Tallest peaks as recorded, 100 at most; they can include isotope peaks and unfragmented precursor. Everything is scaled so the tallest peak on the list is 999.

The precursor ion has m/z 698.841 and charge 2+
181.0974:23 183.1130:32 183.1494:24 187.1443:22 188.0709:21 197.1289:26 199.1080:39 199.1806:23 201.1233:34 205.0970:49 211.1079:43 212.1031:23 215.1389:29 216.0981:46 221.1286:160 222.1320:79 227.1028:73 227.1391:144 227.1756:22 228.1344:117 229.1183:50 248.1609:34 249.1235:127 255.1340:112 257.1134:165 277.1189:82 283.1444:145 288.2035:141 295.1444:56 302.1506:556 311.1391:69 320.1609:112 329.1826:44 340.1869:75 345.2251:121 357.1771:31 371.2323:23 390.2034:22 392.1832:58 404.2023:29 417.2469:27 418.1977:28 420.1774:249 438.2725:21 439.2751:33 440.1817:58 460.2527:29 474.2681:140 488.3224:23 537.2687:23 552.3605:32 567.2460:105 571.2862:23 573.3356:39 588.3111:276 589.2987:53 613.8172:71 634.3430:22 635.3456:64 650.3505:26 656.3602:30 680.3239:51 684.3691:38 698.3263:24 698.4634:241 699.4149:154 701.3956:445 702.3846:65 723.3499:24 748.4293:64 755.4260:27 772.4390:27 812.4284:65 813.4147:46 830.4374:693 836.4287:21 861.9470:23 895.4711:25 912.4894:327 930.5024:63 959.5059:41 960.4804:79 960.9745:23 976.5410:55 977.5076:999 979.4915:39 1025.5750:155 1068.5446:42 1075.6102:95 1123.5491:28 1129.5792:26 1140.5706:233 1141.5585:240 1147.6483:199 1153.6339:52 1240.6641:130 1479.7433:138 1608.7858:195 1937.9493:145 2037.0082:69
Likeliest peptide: [Formyl]-EVYFELNGELR
P(correct): 90%
Also possible: nothing close
Formula: C63H93N15O21
Bonds covered: 8 of 10
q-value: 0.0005
Protein: Pyruvate carboxylase 2 (PYC2, P32327)
Residues: 1067-1077
Protein's organism: Saccharomyces cerevisiae
Measured neutral mass: 1395.667 Da
Peaks accounted for:
- 288.2035: y(2)
- 417.2469: y(3)
- 474.2681: y(4)
- 588.3111: y(5)
- 701.3956: y(6)
- 830.4374: y(7)
- 977.5076: y(8)
- 1140.5706: y(9)
- 257.1134: b(2)
- 420.1774: b(3)
- 567.2460: b(4)
- 571.2862: y(5)-NH3
- 684.3691: y(6)-NH3
- 812.4284: y(7)-H2O
- 813.4147: y(7)-NH3
- 960.4804: y(8)-NH3
- 1123.5491: y(9)-NH3
- 229.1183: a(2)
- 392.1832: a(3)
- 228.1344: int LN
- 249.1235: int FE-CO
- 277.1189: int FE
- 283.1444: int YF-CO
- 311.1391: int YF
- 357.1771: int ELN
- 390.2034: int FEL
- 440.1817: int YFE

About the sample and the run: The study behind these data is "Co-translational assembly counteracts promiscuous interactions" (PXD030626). The sample was taken from Saccharomyces cerevisiae. Experimental condition: material: affinity pull-down eluate. Protein cleavage by trypsin. Spectra from Orbitrap Fusion Lumos. The peak lists were processed by MaxQuant, which moves fragments of known charge to their 1+ m/z.